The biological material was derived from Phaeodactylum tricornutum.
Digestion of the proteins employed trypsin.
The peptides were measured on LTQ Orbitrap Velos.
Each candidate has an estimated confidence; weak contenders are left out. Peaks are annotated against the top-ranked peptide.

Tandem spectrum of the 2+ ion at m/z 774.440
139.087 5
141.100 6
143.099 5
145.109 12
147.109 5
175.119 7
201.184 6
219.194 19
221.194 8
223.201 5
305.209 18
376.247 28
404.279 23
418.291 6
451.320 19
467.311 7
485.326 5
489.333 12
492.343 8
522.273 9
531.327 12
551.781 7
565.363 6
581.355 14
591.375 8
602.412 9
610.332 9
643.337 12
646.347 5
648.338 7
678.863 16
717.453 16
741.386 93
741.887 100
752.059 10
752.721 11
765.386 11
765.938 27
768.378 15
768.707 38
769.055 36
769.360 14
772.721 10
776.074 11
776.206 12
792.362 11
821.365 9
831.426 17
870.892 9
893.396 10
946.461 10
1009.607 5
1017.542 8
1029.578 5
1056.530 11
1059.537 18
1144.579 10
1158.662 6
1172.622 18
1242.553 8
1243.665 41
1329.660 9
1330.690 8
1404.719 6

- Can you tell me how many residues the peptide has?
  Length: 11 residues.

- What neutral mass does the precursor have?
  Result 1546.865 Da; calc: (m/z − 1.00728) × 2.

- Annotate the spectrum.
  y1+ = 175.119, cleaved tag = 305.209, b1+ = 376.247, b2+ = 489.333, b3+ = 602.412, b4+ = 717.453, y7+ = 831.426, y8+ = 946.461, y9+ = 1059.537, b8+ = 1158.662, y10+ = 1172.622

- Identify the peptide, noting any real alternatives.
  [iTRAQ8plex]-ALLDNVVEQSR, probability 99%

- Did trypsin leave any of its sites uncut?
  No.

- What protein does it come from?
  SWIRM domain-containing protein (PTTT1_LOCUS28232, A0A8J9S944), residues 473 to 483.